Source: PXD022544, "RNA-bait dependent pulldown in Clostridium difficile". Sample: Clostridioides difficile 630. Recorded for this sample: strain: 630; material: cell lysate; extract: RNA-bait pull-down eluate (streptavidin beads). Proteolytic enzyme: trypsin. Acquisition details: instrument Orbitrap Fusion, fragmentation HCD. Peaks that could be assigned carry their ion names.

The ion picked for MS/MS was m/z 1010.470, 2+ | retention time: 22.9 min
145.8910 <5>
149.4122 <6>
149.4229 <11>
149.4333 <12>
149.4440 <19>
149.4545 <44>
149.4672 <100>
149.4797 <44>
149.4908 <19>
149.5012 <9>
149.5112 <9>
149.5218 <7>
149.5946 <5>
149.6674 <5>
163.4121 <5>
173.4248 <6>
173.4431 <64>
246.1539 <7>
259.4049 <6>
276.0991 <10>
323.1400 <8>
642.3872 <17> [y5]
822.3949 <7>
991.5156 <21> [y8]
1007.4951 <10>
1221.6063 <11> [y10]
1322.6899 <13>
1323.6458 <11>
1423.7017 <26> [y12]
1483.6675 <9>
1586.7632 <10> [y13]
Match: SAM[Oxidation]QYTTTEGYEPLREK 0.90
Mods: oxidation on M3; Intensity explained: 16%; Backbone bonds with an ion: 5 of 16; Protein match: Aminotransferase (CD630_36640, Q181R8); Protein positions: 61-77; Organism: Clostridioides difficile; Observed mass: 2018.925 Da; Stretches of unproven order: S1-Q4, T8-E9, G10-E12, P13-K17